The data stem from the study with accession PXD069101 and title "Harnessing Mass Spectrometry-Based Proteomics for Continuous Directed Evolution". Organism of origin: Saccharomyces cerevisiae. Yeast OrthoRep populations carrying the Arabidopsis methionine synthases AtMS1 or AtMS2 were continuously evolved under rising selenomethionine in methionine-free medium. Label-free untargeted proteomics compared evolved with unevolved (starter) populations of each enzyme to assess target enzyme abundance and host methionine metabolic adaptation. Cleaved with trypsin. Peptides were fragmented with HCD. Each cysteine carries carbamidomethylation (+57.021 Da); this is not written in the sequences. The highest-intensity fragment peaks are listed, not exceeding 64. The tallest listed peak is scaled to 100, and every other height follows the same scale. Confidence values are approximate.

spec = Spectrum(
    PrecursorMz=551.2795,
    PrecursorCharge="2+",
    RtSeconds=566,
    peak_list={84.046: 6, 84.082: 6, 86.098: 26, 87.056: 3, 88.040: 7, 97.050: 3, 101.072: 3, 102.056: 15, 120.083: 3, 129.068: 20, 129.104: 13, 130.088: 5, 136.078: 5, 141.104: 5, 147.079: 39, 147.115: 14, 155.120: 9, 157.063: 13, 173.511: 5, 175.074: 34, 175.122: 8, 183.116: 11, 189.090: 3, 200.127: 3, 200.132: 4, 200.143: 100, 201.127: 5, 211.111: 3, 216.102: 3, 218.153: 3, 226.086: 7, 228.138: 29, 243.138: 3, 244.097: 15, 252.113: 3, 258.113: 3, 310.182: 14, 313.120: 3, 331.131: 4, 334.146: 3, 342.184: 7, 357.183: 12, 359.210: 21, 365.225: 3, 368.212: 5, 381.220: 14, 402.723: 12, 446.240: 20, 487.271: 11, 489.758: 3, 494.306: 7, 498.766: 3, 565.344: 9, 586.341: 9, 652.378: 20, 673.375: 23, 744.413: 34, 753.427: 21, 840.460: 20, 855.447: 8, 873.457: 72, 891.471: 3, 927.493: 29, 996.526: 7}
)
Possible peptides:
  SSSSTSALAYK, probability 99%
Chemical formula: C46H76N12O19
Calculated mass: 1100.5350 Da
Precursor error: +8.6 ppm
Explained intensity: 39%
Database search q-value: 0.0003
From protein: Acetolactate synthase small subunit, mitochondrial (ILV6, P25605)
Neutral mass: 1100.544 Da
Cleavage: one end was not made by the enzyme
Residues the ladder does not order: none
Ions assigned: 147.115 y1 | 310.182 y2 | 381.220 y3 | 494.306 y4 | 565.344 y5 | 652.378 y6 | 753.427 y7 | 840.460 y8 | 927.493 y9 | 175.074 b2 | 129.104 y1-H2O | 130.088 y1-NH3 | 368.212 y7-H2O^2 | 996.526 y10-H2O | 498.766 y10-H2O^2 | 157.063 b2-H2O | 244.097 b3-H2O | 331.131 b4-H2O | 147.079 a2 | 84.082 imm. K-NH3 | 86.098 imm. L/I | 136.078 imm. Y